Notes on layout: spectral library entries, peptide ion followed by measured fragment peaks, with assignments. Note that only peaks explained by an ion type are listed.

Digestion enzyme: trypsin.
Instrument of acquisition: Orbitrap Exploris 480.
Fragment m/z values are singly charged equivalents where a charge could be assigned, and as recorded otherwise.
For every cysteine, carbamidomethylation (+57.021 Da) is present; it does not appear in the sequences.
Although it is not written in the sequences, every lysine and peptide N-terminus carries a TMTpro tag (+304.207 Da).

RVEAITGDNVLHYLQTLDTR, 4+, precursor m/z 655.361
	110.071=770 = imm(H)
	136.075=53 = imm(Y)
	158.092=27 = y1-NH3
	175.119=70 = y1
	276.166=472 = y2
	301.128=72 = int. HY
	437.279=30 = b5++
	605.323=58 = y5
	629.352=63 = b14+++
	715.375=26 = y6-H2O
	716.353=46 = y6-NH3
	733.384=53 = y6
	743.435=35 = b4-NH3
	846.467=236 = y7
	1009.528=296 = y8
	1146.583=80 = y9
	1146.640=472 = b8
	1260.682=999 = b9
	1331.756=220 = a10
	1359.752=590 = b10
	1472.834=345 = b11
	1609.892=172 = b12
Match probability: 99%

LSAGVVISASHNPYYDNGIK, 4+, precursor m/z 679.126
	110.071=159 = imm(H)
	136.075=153 = imm(Y)
	172.071=24 = int. NG
	252.108=48 = int. HN
	279.096=21 = int. YD
	305.213=51 = whole tag
	339.140=28 = int. SHN
	390.302=31 = a1
	418.298=54 = b1
	451.319=999 = y1
	505.329=38 = b2
	564.403=84 = y2
	576.366=38 = b3
	621.423=110 = y3
	633.388=396 = b4
	704.458=37 = a5
	710.275=22 = int. PYYDNG
	732.455=433 = b5
	735.469=23 = y4
	831.524=274 = b6
	850.489=34 = y5
	1031.641=48 = b8
	1189.708=52 = b10
	1256.647=37 = y8-NH3
	1308.758=47 = b11-H2O
	1412.810=63 = a12
	1440.808=480 = b12
	1537.862=57 = b13
	1700.921=81 = b14
Match probability: 99%

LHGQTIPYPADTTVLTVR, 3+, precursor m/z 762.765
	110.071=100 = imm(H)
	136.075=18 = imm(Y)
	141.102=48 = int. PA-CO
	169.097=33 = int. PA
	175.118=32 = y1
	186.087=19 = int. GQ
	233.128=133 = int. PY-CO
	261.123=23 = int. PY
	284.123=37 = int. PAD
	305.213=44 = whole tag
	390.302=30 = a1
	418.297=162 = b1
	488.317=28 = y4
	555.355=198 = b2
	612.378=138 = b3
	688.432=42 = y6
	712.441=145 = a4
	740.434=363 = b4
	789.476=204 = y7
	823.472=999 = b5-H2O
	841.482=248 = b5
	904.507=93 = y8
	926.570=63 = a6
	936.557=72 = b6-H2O
	954.565=37 = b6
	975.543=26 = y9
	976.550=30 = y9 13C
	1072.596=526 = y10
	1235.657=47 = y11
	1332.710=685 = y12
Match probability: 99%